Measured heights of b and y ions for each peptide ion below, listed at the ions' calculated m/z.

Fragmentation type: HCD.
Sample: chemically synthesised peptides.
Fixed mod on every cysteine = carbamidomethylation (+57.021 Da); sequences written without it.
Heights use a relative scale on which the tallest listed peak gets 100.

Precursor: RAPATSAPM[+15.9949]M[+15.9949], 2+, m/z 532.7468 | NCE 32
peak 166.053 / 32.0 y1
peak 228.146 / 3.0 b2
peak 313.089 / 11.0 y2
peak 328.180 / 3.0 b7^2+
peak 396.235 / 2.0 b4
peak 410.141 / 83.0 y3
peak 450.224 / 2.0 b9^2+
peak 481.179 / 2.0 y4
peak 497.283 / 4.0 b5
peak 584.315 / 11.0 b6
peak 655.352 / 100.0 b7
peak 752.405 / 3.0 b8
peak 899.440 / 13.0 b9

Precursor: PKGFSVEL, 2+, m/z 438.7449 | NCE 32
peak 132.102 / 100.0 y1
peak 226.155 / 30.9 b2
peak 261.145 / 7.4 y2
peak 283.176 / 6.2 b3
peak 308.676 / 2.5 b6^2+
peak 430.245 / 8.6 b4
peak 517.277 / 19.8 b5
peak 616.345 / 50.6 b6
peak 745.388 / 30.9 b7
peak 779.430 / 3.7 y7

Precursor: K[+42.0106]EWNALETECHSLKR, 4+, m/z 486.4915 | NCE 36
peak 175.119 / 59.0 y1
peak 300.155 / 50.0 b2
peak 300.642 / 6.0 b4^2+
peak 303.214 / 18.0 y2
peak 320.698 / 23.0 y5^2+
peak 336.161 / 5.0 b5^2+
peak 392.703 / 2.0 b6^2+
peak 400.713 / 52.0 y6^2+
peak 416.298 / 19.0 y3
peak 465.235 / 20.0 y7^2+
peak 486.235 / 27.0 b3
peak 503.330 / 73.0 y4
peak 515.759 / 82.0 y8^2+
peak 572.269 / 20.0 b9^2+
peak 580.280 / 69.0 y9^2+
peak 600.278 / 58.0 b4
peak 636.822 / 14.0 y10^2+
peak 640.389 / 61.0 y5
peak 671.315 / 100.0 b5
peak 784.399 / 4.0 b6
peak 800.420 / 46.0 y6
peak 929.462 / 21.0 y7
peak 1030.510 / 14.0 y8
peak 1159.552 / 5.0 y9

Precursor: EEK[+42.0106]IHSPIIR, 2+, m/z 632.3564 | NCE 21
peak 175.119 / 16.0 y1
peak 429.198 / 35.0 b3
peak 498.340 / 29.0 y4
peak 503.314 / 47.0 y8^2+
peak 542.282 / 23.0 b4
peak 567.835 / 17.0 y9^2+
peak 585.372 / 49.0 y5
peak 679.341 / 24.0 b5
peak 722.431 / 100.0 y6
peak 766.373 / 15.0 b6
peak 835.515 / 34.0 y7
peak 1089.594 / 6.0 b9

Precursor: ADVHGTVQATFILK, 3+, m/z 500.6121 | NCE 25
peak 147.113 / 12.0 y1
peak 187.071 / 6.0 b2
peak 187.144 / 3.0 y3^2+
peak 260.197 / 18.0 y2
peak 260.678 / 2.0 y4^2+
peak 291.138 / 5.0 b6^2+
peak 311.202 / 8.0 y5^2+
peak 340.672 / 10.0 b7^2+
peak 346.721 / 3.0 y6^2+
peak 373.281 / 15.0 y3
peak 404.701 / 27.0 b8^2+
peak 410.750 / 7.0 y7^2+
peak 423.199 / 6.0 b4
peak 440.220 / 6.0 b9^2+
peak 480.220 / 4.0 b5
peak 490.743 / 2.0 b10^2+
peak 520.349 / 26.0 y4
peak 564.278 / 1.0 b11^2+
peak 581.268 / 34.0 b6
peak 607.848 / 2.0 y11^2+
peak 621.397 / 44.0 y5
peak 657.382 / 4.0 y12^2+
peak 680.336 / 40.0 b7
peak 692.434 / 100.0 y6
peak 714.896 / 5.0 y13^2+
peak 808.395 / 17.0 b8
peak 820.493 / 32.0 y7
peak 879.432 / 7.0 b9
peak 1077.630 / 1.0 y10
peak 1127.548 / 1.0 b11

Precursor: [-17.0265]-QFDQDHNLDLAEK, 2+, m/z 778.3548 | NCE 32
peak 147.113 / 100.0 y1
peak 276.155 / 51.0 y2
peak 347.193 / 42.0 y3
peak 460.277 / 48.0 y4
peak 470.248 / 25.0 y8^2+
peak 527.762 / 8.0 y9^2+
peak 548.720 / 9.0 b9^2+
peak 575.304 / 17.0 y5
peak 591.791 / 7.0 y10^2+
peak 649.305 / 20.0 y11^2+
peak 688.388 / 11.0 y6
peak 754.279 / 25.0 b6
peak 802.430 / 30.0 y7
peak 868.322 / 32.0 b7
peak 939.489 / 16.0 y8
peak 981.406 / 18.0 b8
peak 1054.516 / 21.0 y9
peak 1096.433 / 94.0 b9
peak 1209.517 / 36.0 b10
peak 1280.554 / 20.0 b11
peak 1409.597 / 16.0 b12